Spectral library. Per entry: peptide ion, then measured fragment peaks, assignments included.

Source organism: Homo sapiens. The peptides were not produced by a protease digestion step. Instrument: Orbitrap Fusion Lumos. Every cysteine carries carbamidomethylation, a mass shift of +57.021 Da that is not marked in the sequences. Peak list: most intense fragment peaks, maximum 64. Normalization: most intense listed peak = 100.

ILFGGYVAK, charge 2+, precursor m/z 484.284
> (120.08, 4) "Imm-F"
> (129.10, 1) "y1-H2O+"
> (147.11, 1) "y1+"
> (199.18, 36) "a2+"
> (218.15, 4) "y2+"
> (227.18, 14) "b2+"
> (233.16, 2)
> (262.12, 1) "internal FGG"
> (278.11, 2) "internal GGY"
> (317.22, 4) "y3+"
> (349.19, 1)
> (377.18, 3) "internal GGYV"
> (397.19, 5)
> (425.18, 5) "internal FGGY"
> (428.22, 1)
> (448.22, 2)
> (479.23, 2)
> (480.28, 1) "y4+"
> (496.22, 1)
> (496.26, 5)
> (524.25, 4)
> (537.30, 4) "y5+"
> (550.27, 1)
> (567.29, 2)
> (594.32, 22) "y6+"
> (595.28, 2)
> (686.42, 2)
> (741.39, 100) "y7+"
> (854.48, 26) "y8+"
> (966.53, 8)
Conf.: 99%

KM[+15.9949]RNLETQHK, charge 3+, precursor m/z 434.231
> (101.11, 2) "a1+"
> (110.07, 33) "Imm-H"
> (116.07, 2)
> (129.10, 38) "y1-H2O+"
> (130.09, 13) "y1-NH3+"
> (147.11, 14) "y1+"
> (156.08, 9)
> (265.13, 3) "b4-NH3++"
> (266.16, 10) "y2-H2O+"
> (284.17, 12) "y2+"
> (284.19, 3)
> (354.19, 2)
> (362.71, 3)
> (367.17, 2) "internal TQH"
> (376.20, 3)
> (377.19, 2)
> (386.19, 4) "b6-NH3++"
> (395.54, 3)
> (406.89, 5)
> (428.23, 12) "parent-H2O+++"
> (436.23, 2) "b7-H2O++"
> (465.26, 2)
> (468.75, 3)
> (477.26, 3)
> (495.27, 5) "y4-H2O+"
> (513.28, 23) "y4+"
> (541.28, 3)
> (550.34, 5)
> (568.79, 3) "b9-H2O++"
> (578.34, 3)
> (596.32, 3)
> (614.34, 5)
> (624.31, 8) "y5-H2O+"
> (631.37, 9)
> (642.32, 7) "y5+"
> (679.39, 4)
> (755.40, 2) "y6+"
> (825.42, 10)
> (825.46, 4) "b7-CH4SO+"
> (889.42, 6)
> (889.45, 5) "b7+"
> (906.48, 7)
> (936.49, 9)
> (953.52, 11) "b8-CH4SO+"
> (981.47, 4)
> (1000.48, 12) "b8-NH3+"
> (1017.51, 18) "b8+"
> (1045.55, 8)
> (1062.58, 12)
> (1064.56, 7)
> (1073.55, 9)
> (1082.57, 15)
> (1090.56, 45)
> (1108.58, 79) "y9-CH4SO+"
> (1126.58, 14) "a9+"
> (1137.55, 6) "b9-NH3+"
> (1154.56, 24) "b9+"
> (1172.58, 60) "y9+"
> (1201.64, 43)
> (1219.65, 81)
> (1236.68, 48)
> (1265.64, 41)
> (1283.65, 65)
> (1300.68, 100) "parent+"
Conf.: 99%

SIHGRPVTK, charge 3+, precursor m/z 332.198
> (110.07, 23) "Imm-H"
> (112.09, 2) "Imm-R-NH3"
> (127.09, 3)
> (129.10, 22) "y1-H2O+"
> (130.09, 15) "y1-NH3+"
> (145.06, 1)
> (147.11, 12) "y1+"
> (155.08, 5)
> (157.11, 6)
> (158.95, 31)
> (169.13, 14)
> (177.97, 4)
> (178.15, 2)
> (178.96, 1)
> (182.13, 2)
> (195.12, 3)
> (197.13, 3)
> (218.96, 15)
> (222.64, 6) "y4++"
> (224.64, 2)
> (225.17, 3)
> (226.15, 2)
> (230.15, 5) "y2-H2O+"
> (236.98, 2)
> (237.97, 3)
> (242.11, 4)
> (242.20, 11)
> (248.16, 16) "y2+"
> (254.15, 3)
> (261.15, 3)
> (270.19, 19)
> (271.94, 5)
> (280.17, 2) "internal PVT-H2O"
> (296.95, 7)
> (298.18, 3) "internal PVT"
> (312.93, 1)
> (313.19, 2)
> (315.68, 2) "b6-H2O++"
> (347.23, 3) "y3+"
> (379.26, 42)
> (389.24, 3)
> (407.25, 35)
> (415.73, 2) "b8-H2O++"
> (425.26, 4)
> (444.28, 6) "y4+"
> (466.29, 10)
> (494.28, 13)
> (501.30, 4)
> (505.30, 8)
> (521.29, 2)
> (523.31, 7) "a5+"
> (533.29, 45) "b5-H2O+"
> (551.30, 100) "b5+"
> (570.33, 1)
> (588.33, 6)
> (602.35, 8)
> (620.36, 13) "a6+"
> (648.36, 24) "b6+"
> (701.42, 11)
> (702.41, 1)
> (713.90, 15)
> (719.43, 34) "a7+"
> (747.43, 2) "b7+"
> (976.56, 6)
Conf.: 85%
Other candidates: SIHRGPVTK - 5%

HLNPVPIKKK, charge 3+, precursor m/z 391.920
> (110.07, 14) "Imm-H"
> (129.10, 24) "y1-H2O+"
> (136.08, 3)
> (147.11, 2) "y1+"
> (149.02, 7)
> (166.06, 1)
> (167.03, 1)
> (169.13, 4)
> (173.13, 15)
> (183.15, 9) "internal PI-CO"
> (211.14, 6) "internal PI"
> (240.17, 1)
> (242.19, 3) "internal IK"
> (251.15, 10) "b2+"
> (257.20, 15) "y2-H2O+"
> (273.13, 2)
> (275.21, 10) "y2+"
> (284.10, 2)
> (298.22, 1)
> (301.13, 6)
> (339.24, 7) "internal PIK"
> (347.18, 33) "b3-H2O+"
> (365.19, 100) "b3+"
> (385.29, 3) "y3-H2O+"
> (389.23, 2)
> (403.30, 14) "y3+"
> (417.22, 2)
> (434.25, 3) "a4+"
> (445.30, 3)
> (462.25, 20) "b4+"
> (467.33, 8) "internal PIKK"
> (478.28, 2)
> (478.77, 1)
> (485.34, 4)
> (488.30, 1)
> (499.32, 2)
> (516.29, 7)
> (516.39, 5) "y4+"
> (533.32, 28) "a5+"
> (541.30, 1)
> (545.34, 8)
> (561.31, 3) "b5+"
> (595.43, 4)
> (613.44, 80) "y5+"
> (656.41, 1)
> (673.43, 15)
> (682.40, 5)
> (705.41, 2)
> (790.50, 4)
> (793.47, 2)
> (810.49, 21)
> (818.50, 4)
> (845.47, 5)
> (887.55, 2)
> (903.59, 16)
> (914.56, 2)
> (931.58, 6)
> (938.52, 2)
> (973.56, 18)
> (1000.64, 7)
> (1028.63, 2)
> (1046.65, 4)
> (1086.64, 5)
> (1174.74, 6)
Conf.: 99%

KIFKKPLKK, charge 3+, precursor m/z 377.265
> (101.11, 2) "a1+"
> (110.07, 4)
> (120.08, 7) "Imm-F"
> (122.08, 1)
> (129.10, 100) "y1-H2O+"
> (130.09, 12) "y1-NH3+"
> (147.11, 13) "y1+"
> (183.15, 6) "internal PL-CO"
> (197.16, 12)
> (211.14, 6) "internal PL"
> (214.19, 1) "a2+"
> (225.10, 3)
> (225.16, 4) "b2-NH3+"
> (231.15, 2)
> (234.17, 5)
> (242.19, 7) "b2+"
> (257.20, 14) "y2-H2O+"
> (258.18, 2) "y2-NH3+"
> (261.16, 5) "internal IF"
> (270.19, 1)
> (275.21, 14) "y2+"
> (276.17, 17) "internal FK"
> (336.85, 1)
> (339.24, 11) "internal KPL"
> (345.18, 1)
> (357.25, 4)
> (388.29, 6) "y3+"
> (389.25, 4) "b3+"
> (402.24, 2)
> (404.27, 5) "internal FKK"
> (413.27, 1)
> (445.31, 2)
> (447.34, 1)
> (452.58, 2)
> (465.32, 8)
> (467.33, 8) "y4-H2O+"
> (471.26, 1)
> (485.34, 56) "y4+"
> (488.29, 1)
> (492.34, 2) "b8++"
> (499.34, 1) "b4-H2O+"
> (501.77, 2)
> (501.85, 2)
> (514.28, 1)
> (517.35, 6) "b4+"
> (521.31, 2)
> (530.30, 3)
> (595.43, 5)
> (613.44, 13) "y5+"
> (614.40, 2)
> (628.42, 9) "b5-NH3+"
> (645.44, 3) "b5+"
> (741.53, 11) "y6+"
> (760.51, 4)
> (855.58, 1) "b7+"
> (870.59, 5)
> (873.58, 2)
> (888.60, 25) "y7+"
> (984.67, 6) "y8-NH3+"
> (991.51, 3)
> (1001.69, 16) "y8+"
> (1094.74, 4)
> (1112.75, 15)
> (1114.66, 3)
Conf.: 99%